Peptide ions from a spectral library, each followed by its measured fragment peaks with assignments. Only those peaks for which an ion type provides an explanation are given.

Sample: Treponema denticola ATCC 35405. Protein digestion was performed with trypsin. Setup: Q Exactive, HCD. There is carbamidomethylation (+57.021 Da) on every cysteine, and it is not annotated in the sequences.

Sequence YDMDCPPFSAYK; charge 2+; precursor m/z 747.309
120.081 13 Imm-F
129.103 13 y1-H2O
130.087 10 y1-NH3
133.043 16 Imm-C(cam)
136.076 100 Imm-Y
147.113 14 y1
219.080 11 int. DM-CO
247.075 15 int. DM
251.103 32 a2
276.065 8 int. DC
279.098 44 b2
310.177 12 y2
332.160 6 int. PFS
342.181 12 int. PPF
362.103 6 int. DMD
381.214 6 y3
403.198 6 int. PFSA
407.106 6 int. MDC
429.214 12 int. PPFS
468.246 16 y4
500.250 12 int. PPFSA
525.166 6 b4
663.314 10 int. PPFSAY
712.367 24 y6
791.409 9 y7-H2O
809.420 73 y7
969.451 10 y8
1084.479 6 y9
Certainty: almost certain, 99%

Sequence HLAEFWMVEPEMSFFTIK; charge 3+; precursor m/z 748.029
120.081 94 Imm-F
129.102 35 y1-H2O
130.086 23 y1-NH3
147.113 34 y1
159.092 72 Imm-W
199.108 46 int. EP-CO
201.124 20 int. VE-CO
223.156 29 a2
227.103 75 int. EP
229.118 18 int. VE
251.151 56 b2
260.197 17 y2
304.177 26 b3-H2O
358.144 26 int. PEM
361.245 24 y3
451.231 37 b4
508.314 29 y4
570.305 18 a5
598.300 71 b5
742.416 23 y6
756.383 32 a6
784.379 100 b6
873.454 29 y7
915.419 64 b7
1002.497 16 y8
1099.551 41 y9
Certainty: almost certain, 99%